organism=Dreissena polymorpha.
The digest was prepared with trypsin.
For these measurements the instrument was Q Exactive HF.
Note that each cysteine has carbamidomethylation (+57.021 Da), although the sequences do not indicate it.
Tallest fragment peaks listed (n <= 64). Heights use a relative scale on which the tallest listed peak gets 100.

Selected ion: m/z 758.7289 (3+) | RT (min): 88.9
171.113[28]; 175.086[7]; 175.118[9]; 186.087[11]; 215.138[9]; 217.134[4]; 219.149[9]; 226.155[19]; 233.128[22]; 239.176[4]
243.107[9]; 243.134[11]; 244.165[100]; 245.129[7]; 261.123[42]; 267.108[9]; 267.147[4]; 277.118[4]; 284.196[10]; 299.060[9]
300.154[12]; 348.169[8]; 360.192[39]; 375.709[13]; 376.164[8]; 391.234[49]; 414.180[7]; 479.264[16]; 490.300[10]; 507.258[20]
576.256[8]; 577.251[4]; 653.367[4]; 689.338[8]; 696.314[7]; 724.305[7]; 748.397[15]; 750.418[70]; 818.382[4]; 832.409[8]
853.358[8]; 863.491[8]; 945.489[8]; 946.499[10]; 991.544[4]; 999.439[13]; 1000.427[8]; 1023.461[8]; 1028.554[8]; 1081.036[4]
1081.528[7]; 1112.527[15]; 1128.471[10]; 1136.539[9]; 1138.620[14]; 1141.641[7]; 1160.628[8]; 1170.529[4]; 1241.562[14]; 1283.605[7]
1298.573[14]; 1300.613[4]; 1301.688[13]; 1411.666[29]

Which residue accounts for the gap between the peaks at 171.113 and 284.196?
Gap 113.083: leucine or isoleucine (L/I), residue mass 113.084.

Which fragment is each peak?
171.113 [b2] | 215.138 [internal LE-CO] | 217.134 [internal FP-CO] | 226.155 [y2-H2O] | 233.128 [internal PY-CO] | 243.134 [internal LE] | 244.165 [y2] | 245.129 [internal FP] | 261.123 [internal PY] | 267.108 [internal EH] | 277.118 [internal EF] | 284.196 [b3] | 300.154 [internal GLE] | 360.192 [internal PYV] | 375.709 [y6^2] | 391.234 [y3] | 490.300 [y4] | 507.258 [internal PYVF] | 576.256 [internal HYFQ] | 653.367 [y5] | 750.418 [y6] | 863.491 [y7] | 991.544 [y8] | 1081.036 [y17^2] | 1136.539 [b9] | 1138.620 [y9] | 1283.605 [b10] | 1301.688 [y10] | 1411.666 [b11]

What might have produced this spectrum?
1) LGLEFFEHYFQIPYVFPK: 0.99